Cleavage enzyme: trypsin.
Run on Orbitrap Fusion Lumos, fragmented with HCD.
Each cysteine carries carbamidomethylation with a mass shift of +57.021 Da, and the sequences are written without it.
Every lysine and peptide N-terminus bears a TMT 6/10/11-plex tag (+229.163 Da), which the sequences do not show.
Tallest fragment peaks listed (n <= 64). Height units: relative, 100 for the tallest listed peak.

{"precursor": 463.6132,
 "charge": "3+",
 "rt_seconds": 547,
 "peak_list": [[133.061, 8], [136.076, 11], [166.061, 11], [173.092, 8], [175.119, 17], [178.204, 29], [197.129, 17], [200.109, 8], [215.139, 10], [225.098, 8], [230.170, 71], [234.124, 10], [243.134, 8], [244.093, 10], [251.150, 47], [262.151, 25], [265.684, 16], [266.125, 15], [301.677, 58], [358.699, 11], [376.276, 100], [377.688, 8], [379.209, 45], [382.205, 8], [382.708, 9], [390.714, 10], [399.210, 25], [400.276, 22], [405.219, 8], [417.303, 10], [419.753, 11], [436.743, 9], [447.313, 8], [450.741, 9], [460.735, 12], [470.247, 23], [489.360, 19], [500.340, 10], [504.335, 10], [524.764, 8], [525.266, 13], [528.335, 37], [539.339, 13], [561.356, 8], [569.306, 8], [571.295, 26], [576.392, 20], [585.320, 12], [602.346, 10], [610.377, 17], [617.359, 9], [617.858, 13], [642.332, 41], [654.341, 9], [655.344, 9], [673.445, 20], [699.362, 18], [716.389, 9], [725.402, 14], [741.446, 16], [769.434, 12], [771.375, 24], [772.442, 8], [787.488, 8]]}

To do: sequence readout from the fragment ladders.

Precursor record: m/z 463.6132 | charge 3+ | neutral mass 1387.818 Da.

y ladder (C-terminus first), start = water + proton (19.018):
y1 376.276: +357.258 = K(+229.16)
y2 489.360: +113.084 = L/I
y3 576.392: +87.032 = S
y4 673.445: +97.053 = P
y5 787.488: +114.043 = N
Step from the final y ion to the whole peptide (MH+): 601.34 = possibly W + W, after taking off the terminal +229.16

The b ladder begins at 1.007 (a proton) and is read from the N-terminus:
b(n) 602.346: +601.339 = possibly W + W, after taking off the terminal +229.16
b(n) 716.389: +114.043 = N

What the steps support is <gap 601.339>NPSLK; they leave the rest open. L = Leu or Ile.

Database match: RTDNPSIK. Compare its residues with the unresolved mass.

(tmt)-RTD weighs 601.339, for the gap of 601.339.
Total: 1387.819 Da calculated, 1387.818 Da from the precursor.

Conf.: 98%
Annotation: 376.276 is y(1); 230.170 is cleaved tag; 301.677 is b(3)^2; 576.392 is y(3); 673.445 is y(4); 489.360 is y(2); 699.362 is b(4)-NH3; 585.320 is b(3)-NH3; 358.699 is b(4)^2; 602.346 is b(3); 716.389 is b(4); 450.741 is b(6)^2; 787.488 is y(5)